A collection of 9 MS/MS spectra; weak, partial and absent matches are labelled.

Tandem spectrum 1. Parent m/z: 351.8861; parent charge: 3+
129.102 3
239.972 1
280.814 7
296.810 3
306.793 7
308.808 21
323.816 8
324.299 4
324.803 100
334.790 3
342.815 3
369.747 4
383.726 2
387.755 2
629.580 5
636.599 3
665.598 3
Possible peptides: no peptide assigned

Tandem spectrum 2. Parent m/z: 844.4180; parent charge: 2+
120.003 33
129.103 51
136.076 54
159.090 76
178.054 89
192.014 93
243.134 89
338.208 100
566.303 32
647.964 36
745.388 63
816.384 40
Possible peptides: none found

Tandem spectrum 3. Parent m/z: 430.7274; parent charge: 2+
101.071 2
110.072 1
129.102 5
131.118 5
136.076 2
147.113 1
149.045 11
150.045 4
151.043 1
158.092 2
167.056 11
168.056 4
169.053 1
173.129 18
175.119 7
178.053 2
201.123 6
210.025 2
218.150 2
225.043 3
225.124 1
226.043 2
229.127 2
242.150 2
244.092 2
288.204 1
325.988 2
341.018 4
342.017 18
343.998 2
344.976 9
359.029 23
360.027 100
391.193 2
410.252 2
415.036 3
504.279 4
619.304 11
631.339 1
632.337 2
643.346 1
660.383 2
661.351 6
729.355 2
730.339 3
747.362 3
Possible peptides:
1. LQDLSER, probable
Precursor mass error: +0.3 ppm
Share of listed intensity explained: 13%
What each peak is:
- 175.119: y1
- 391.193: y3
- 504.279: y4
- 619.304: y5
- 747.362: y6
- 242.150: b2
- 158.092: y1-NH3
- 729.355: y6-H2O
- 730.339: y6-NH3
- 225.124: b2-NH3
- 101.071: immonium Q

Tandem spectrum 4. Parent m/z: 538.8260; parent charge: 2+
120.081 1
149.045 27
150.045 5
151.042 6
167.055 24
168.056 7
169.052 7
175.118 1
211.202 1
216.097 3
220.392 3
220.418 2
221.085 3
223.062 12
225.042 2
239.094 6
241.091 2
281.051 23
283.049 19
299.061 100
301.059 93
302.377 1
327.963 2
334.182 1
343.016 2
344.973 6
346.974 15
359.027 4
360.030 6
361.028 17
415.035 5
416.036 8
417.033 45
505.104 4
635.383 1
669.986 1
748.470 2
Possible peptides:
1. SGALLFVTLR, possible
What each peak is:
- 175.118: y1
- 635.383: y5
- 748.470: y6
- 216.097: b3
- 120.081: immonium F

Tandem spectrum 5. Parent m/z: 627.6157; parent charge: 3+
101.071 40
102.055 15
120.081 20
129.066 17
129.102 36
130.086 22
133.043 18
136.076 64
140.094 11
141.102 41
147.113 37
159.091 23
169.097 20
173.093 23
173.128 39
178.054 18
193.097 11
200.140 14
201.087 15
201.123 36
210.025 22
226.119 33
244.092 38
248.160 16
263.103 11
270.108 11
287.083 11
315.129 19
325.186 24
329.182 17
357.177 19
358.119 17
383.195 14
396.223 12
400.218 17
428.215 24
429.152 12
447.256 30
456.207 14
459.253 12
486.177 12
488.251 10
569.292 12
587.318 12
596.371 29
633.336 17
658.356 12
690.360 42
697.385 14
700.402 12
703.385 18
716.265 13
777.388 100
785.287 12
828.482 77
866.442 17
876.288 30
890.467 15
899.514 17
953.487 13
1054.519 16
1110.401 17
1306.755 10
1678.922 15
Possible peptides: no confident match

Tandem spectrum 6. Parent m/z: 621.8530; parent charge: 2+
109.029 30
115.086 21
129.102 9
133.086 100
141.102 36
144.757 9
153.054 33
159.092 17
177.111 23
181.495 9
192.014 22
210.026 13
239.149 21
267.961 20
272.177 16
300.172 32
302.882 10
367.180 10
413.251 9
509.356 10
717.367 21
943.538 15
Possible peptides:
1. LWLLWADAVR, likely
What each peak is:
- 717.367: y6
- 943.538: y8
- 300.172: b2
- 413.251: b3
- 272.177: a2
- 159.092: immonium W

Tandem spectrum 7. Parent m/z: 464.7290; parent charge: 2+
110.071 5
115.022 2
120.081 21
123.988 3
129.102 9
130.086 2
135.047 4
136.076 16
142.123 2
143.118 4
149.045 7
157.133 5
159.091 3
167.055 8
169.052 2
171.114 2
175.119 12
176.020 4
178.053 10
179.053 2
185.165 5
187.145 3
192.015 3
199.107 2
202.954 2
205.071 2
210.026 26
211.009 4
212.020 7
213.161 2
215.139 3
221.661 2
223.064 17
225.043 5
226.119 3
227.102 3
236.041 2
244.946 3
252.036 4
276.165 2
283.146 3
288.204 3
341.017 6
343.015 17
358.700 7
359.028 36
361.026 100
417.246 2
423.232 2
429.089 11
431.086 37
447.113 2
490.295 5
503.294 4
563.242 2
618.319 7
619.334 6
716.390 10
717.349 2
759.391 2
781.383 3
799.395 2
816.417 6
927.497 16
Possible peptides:
1. FYDSQLR, probable
Precursor mass error: -1.7 ppm
Share of listed intensity explained: 13%
What each peak is:
- 175.119: y1
- 288.204: y2
- 503.294: y4
- 618.319: y5
- 781.383: y6
- 283.146: a2
- 120.081: immonium F
- 136.076: immonium Y

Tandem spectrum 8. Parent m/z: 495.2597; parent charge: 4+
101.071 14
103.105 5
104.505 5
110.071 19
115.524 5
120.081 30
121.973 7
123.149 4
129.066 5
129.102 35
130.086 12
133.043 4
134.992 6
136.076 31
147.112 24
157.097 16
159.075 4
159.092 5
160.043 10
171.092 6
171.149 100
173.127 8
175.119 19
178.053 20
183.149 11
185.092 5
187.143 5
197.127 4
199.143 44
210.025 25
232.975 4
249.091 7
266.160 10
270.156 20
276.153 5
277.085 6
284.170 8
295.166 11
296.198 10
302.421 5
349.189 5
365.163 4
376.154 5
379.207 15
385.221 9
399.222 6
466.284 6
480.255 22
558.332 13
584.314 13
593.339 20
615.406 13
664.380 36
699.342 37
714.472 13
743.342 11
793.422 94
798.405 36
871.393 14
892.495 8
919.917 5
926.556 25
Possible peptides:
1. VGASLQHYNPLVDAQTHK, probable
Precursor mass error: +1.4 ppm
Share of listed intensity explained: 29%
What each peak is:
- 147.112: y1
- 284.170: y2
- 385.221: y3
- 584.314: y5
- 699.342: y6
- 798.405: y7
- 157.097: b2
- 130.086: y1-NH3
- 266.160: y2-H2O
- 129.102: a2
- 379.207: int(LQH)
- 399.222: int(LVDA)
- 101.071: immonium Q
- 110.071: immonium H
- 136.076: immonium Y

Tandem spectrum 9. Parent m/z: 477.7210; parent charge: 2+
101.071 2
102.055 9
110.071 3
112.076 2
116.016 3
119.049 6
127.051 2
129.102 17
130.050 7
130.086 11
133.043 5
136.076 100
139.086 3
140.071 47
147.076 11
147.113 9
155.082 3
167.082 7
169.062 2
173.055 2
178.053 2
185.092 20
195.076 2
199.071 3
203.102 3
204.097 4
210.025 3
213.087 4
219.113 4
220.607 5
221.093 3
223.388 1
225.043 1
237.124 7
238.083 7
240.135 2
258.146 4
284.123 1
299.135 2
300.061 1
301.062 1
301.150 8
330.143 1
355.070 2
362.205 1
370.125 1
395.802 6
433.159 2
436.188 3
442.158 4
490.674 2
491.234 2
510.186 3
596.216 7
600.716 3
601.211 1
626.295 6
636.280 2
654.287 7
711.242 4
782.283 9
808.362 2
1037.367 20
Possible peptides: no peptide assigned

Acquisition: The peptides come from proteins digested with trypsin. Mass spectrometer used: Orbitrap Fusion. The peak lists were processed by MaxQuant, which moves fragments of known charge to their 1+ m/z.